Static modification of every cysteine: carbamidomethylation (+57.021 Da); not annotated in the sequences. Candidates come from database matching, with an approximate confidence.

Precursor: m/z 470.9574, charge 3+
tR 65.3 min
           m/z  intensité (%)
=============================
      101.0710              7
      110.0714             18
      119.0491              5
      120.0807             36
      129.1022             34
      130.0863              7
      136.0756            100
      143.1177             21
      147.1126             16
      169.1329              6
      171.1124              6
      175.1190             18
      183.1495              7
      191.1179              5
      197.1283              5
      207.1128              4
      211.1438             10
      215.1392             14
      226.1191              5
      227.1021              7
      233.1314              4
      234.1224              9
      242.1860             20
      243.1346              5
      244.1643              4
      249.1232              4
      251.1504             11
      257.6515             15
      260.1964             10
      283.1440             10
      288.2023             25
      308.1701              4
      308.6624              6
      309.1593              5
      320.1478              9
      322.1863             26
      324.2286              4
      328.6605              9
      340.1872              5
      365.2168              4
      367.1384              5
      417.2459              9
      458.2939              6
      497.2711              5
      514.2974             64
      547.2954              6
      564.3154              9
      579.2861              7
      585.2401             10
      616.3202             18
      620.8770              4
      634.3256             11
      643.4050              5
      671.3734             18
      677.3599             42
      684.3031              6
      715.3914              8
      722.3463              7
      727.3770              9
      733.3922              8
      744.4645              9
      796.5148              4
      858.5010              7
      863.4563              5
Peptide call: GIAVHHGGLLPIVK
Conf.: about even
Assignments: 110.0714 (immonium H); 129.1022 (y1-H2O+); 130.0863 (y1-NH3+); 143.1177 (a2+); 147.1126 (y1+); 171.1124 (b2+); 308.1701 (b6++); 620.8770 (y12++); 796.5148 (y8+)

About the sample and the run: Proteins were cut into peptides with trypsin. Fragmented using HCD.